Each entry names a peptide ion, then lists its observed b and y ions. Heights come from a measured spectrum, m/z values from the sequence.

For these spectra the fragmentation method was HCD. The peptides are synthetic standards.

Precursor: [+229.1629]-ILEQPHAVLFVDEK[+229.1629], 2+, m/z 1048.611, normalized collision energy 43
> (343.254,97%) "b1"
> (376.276,39%) "y1"
> (456.338,59%) "b2"
> (505.318,60%) "y2"
> (585.381,100%) "b3"
> (620.345,27%) "y3"
> (713.440,74%) "b4"
> (719.414,18%) "y4"
> (866.482,23%) "y5"
> (947.551,24%) "b6"
> (979.566,20%) "y6"
> (1018.588,16%) "b7"
> (1078.635,15%) "y7"
> (1117.657,9%) "b8"
> (1149.672,9%) "y8"
> (1383.783,10%) "y10"

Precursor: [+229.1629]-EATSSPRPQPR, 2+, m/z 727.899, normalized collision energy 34
> (175.119,12%) "y1"
> (272.172,18%) "y2"
> (359.213,27%) "b1"
> (430.250,19%) "b2"
> (479.761,9%) "b7++"
> (497.283,49%) "y4"
> (531.298,15%) "b3"
> (548.797,100%) "y10++"
> (640.843,16%) "b10++"
> (705.362,24%) "b5"
> (750.437,14%) "y6"
> (958.516,25%) "b7"
> (1096.586,17%) "y10"
> (1183.627,10%) "b9"
> (1280.680,11%) "b10"

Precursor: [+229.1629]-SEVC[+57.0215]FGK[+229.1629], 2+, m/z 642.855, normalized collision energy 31
> (317.202,40%) "b1"
> (376.276,63%) "y1"
> (433.297,49%) "y2"
> (446.245,100%) "b2"
> (545.313,70%) "b3"
> (580.366,51%) "y3"
> (705.344,47%) "b4"
> (740.396,83%) "y4"
> (839.465,73%) "y5"
> (852.412,39%) "b5"
> (968.507,38%) "y6"

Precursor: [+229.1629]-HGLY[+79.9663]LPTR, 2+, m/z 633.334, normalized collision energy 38
> (175.119,100%) "y1"
> (276.167,10%) "y2"
> (367.229,79%) "b1"
> (373.219,54%) "y3"
> (390.686,67%) "b4++"
> (424.251,27%) "b2"
> (447.228,12%) "b5++"
> (486.303,16%) "y4"
> (537.335,37%) "b3"
> (546.278,4%) "b7++"
> (729.333,13%) "y5"
> (780.364,49%) "b4"
> (842.417,11%) "y6"
> (893.448,50%) "b5"
> (899.439,96%) "y7"
> (990.501,2%) "b6"

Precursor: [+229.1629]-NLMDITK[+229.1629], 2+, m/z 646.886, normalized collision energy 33
> (344.213,80%) "b1"
> (376.276,45%) "y1"
> (457.297,55%) "b2"
> (477.323,44%) "y2"
> (588.338,30%) "b3"
> (590.407,92%) "y3"
> (703.365,100%) "b4"
> (705.434,31%) "y4"
> (816.449,18%) "b5"
> (836.475,29%) "y5"
> (917.496,9%) "b6"
> (949.559,16%) "y6"

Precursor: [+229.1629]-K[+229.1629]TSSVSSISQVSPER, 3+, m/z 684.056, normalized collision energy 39
> (175.119,100%) "y1"
> (294.218,14%) "b1++"
> (304.162,3%) "y2"
> (344.742,13%) "b2++"
> (388.258,35%) "b3++"
> (401.214,33%) "y3"
> (431.774,82%) "b4++"
> (481.308,43%) "b5++"
> (488.246,44%) "y4"
> (524.824,65%) "b6++"
> (568.340,95%) "b7++"
> (587.315,28%) "y5"
> (587.428,9%) "b1"
> (624.882,23%) "b8++"
> (668.398,31%) "b9++"
> (688.476,3%) "b2"
> (715.373,15%) "y6"
> (732.427,20%) "b10++"
> (775.508,4%) "b3"
> (781.961,3%) "b11++"
> (802.405,55%) "y7"
> (825.477,3%) "b12++"
> (862.540,8%) "b4"
> (915.489,10%) "y8"
> (938.525,6%) "b14++"
> (961.608,6%) "b5"
> (1002.521,12%) "y9"
> (1048.640,5%) "b6"
> (1089.553,18%) "y10"
> (1135.672,5%) "b7"
> (1188.622,3%) "y11"
> (1248.756,2%) "b8"
> (1275.654,3%) "y12"
> (1335.788,2%) "b9"
> (1362.686,4%) "y13"
> (1463.734,3%) "y14"

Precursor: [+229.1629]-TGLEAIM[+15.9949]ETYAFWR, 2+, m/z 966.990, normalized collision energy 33
> (175.119,95%) "y1"
> (331.218,67%) "b1"
> (361.198,21%) "y2"
> (388.239,41%) "b2"
> (501.323,69%) "b3"
> (508.267,14%) "y3"
> (579.304,14%) "y4"
> (630.366,100%) "b4"
> (652.311,14%) "y10++"
> (701.403,79%) "b5"
> (742.367,14%) "y5"
> (814.487,74%) "b6"
> (843.415,50%) "y6"
> (961.523,9%) "b7"
> (1090.565,12%) "b8"
> (1119.493,9%) "y8"
> (1191.613,9%) "b9"
> (1303.614,14%) "y10"
> (1354.676,5%) "b10"
> (1425.713,5%) "b11"
> (1432.657,3%) "y11"
> (1572.782,5%) "b12"

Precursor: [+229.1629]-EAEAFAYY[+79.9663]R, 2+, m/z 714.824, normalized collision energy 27
> (175.119,100%) "y1"
> (359.213,94%) "b1"
> (418.149,12%) "y2"
> (430.250,42%) "b2"
> (559.292,93%) "b3"
> (581.212,24%) "y3"
> (630.330,63%) "b4"
> (652.249,41%) "y4"
> (777.398,76%) "b5"
> (799.317,37%) "y5"
> (848.435,89%) "b6"
> (870.355,72%) "y6"
> (999.397,32%) "y7"
> (1011.498,51%) "b7"
> (1070.434,74%) "y8"
> (1254.528,48%) "b8"

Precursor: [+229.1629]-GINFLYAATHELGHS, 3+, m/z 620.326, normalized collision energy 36
> (207.111,4%) "y4++"
> (243.109,9%) "y2"
> (300.130,7%) "y3"
> (340.162,7%) "y6++"
> (390.685,7%) "y7++"
> (400.276,6%) "b2"
> (413.214,10%) "y4"
> (426.204,4%) "y8++"
> (514.319,68%) "b3"
> (542.257,9%) "y5"
> (543.254,4%) "y10++"
> (659.361,4%) "b10++"
> (661.387,100%) "b4"
> (679.316,11%) "y6"
> (723.883,8%) "b11++"
> (774.471,56%) "b5"
> (780.363,8%) "y7"
> (808.935,8%) "b13++"
> (851.401,10%) "y8"
> (922.438,14%) "y9"
> (937.534,13%) "b6"
> (1008.572,6%) "b7"
> (1085.501,7%) "y10"
> (1180.656,5%) "b9"

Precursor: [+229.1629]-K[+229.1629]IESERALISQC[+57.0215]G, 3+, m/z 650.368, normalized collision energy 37
> (236.070,100%) "y2"
> (294.218,30%) "b1++"
> (350.760,10%) "b2++"
> (364.129,3%) "y3"
> (415.281,24%) "b3++"
> (451.161,3%) "y4"
> (458.797,9%) "b4++"
> (523.318,30%) "b5++"
> (587.428,15%) "b1"
> (601.369,27%) "b6++"
> (636.887,19%) "b7++"
> (693.429,39%) "b8++"
> (749.971,25%) "b9++"
> (793.488,30%) "b10++"
> (829.555,3%) "b3"
> (857.517,22%) "b11++"
> (904.467,5%) "y8"
> (1045.629,5%) "b5"
> (1120.542,10%) "y10"
> (1249.584,7%) "y11"
> (1362.668,7%) "y12"

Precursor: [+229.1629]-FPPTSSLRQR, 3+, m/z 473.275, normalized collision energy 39
> (175.119,27%) "y1"
> (286.685,3%) "y4++"
> (303.178,7%) "y2"
> (330.201,2%) "y5++"
> (373.717,3%) "y6++"
> (377.239,100%) "b1"
> (424.241,2%) "y7++"
> (459.279,5%) "y3"
> (472.767,29%) "y8++"
> (474.291,8%) "b2"
> (521.294,95%) "y9++"
> (558.324,7%) "b8++"
> (622.353,6%) "b9++"
> (659.395,2%) "y5"
> (672.392,4%) "b4"
> (746.427,2%) "y6"
> (759.424,1%) "b5"
> (846.456,1%) "b6"
> (847.474,2%) "y7"
> (944.527,5%) "y8"
> (1041.580,2%) "y9"

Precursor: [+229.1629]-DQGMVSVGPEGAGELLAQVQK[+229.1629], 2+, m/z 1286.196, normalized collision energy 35
> (345.197,54%) "b1"
> (376.276,65%) "y1"
> (473.256,29%) "b2"
> (504.334,70%) "y2"
> (530.277,32%) "b3"
> (603.403,48%) "y3"
> (661.318,100%) "b4"
> (731.461,41%) "y4"
> (760.386,91%) "b5"
> (784.946,1%) "y13++"
> (802.498,49%) "y5"
> (813.457,2%) "y14++"
> (847.418,94%) "b6"
> (915.582,25%) "y6"
> (946.487,56%) "b7"
> (1003.508,39%) "b8"
> (1028.667,17%) "y7"
> (1157.709,5%) "y8"
> (1214.731,19%) "y9"
> (1229.603,14%) "b10"
> (1285.768,10%) "y10"
> (1342.789,19%) "y11"
> (1357.662,9%) "b12"
> (1414.683,3%) "b13"
> (1471.832,2%) "y12"
> (1543.726,8%) "b14"
> (1568.885,13%) "y13"
> (1625.906,33%) "y14"
> (1656.810,6%) "b15"
> (1724.974,5%) "y15"
> (1769.894,5%) "b16"
> (1812.006,10%) "y16"
> (1840.931,2%) "b17"
> (1911.075,3%) "y17"
> (1968.990,2%) "b18"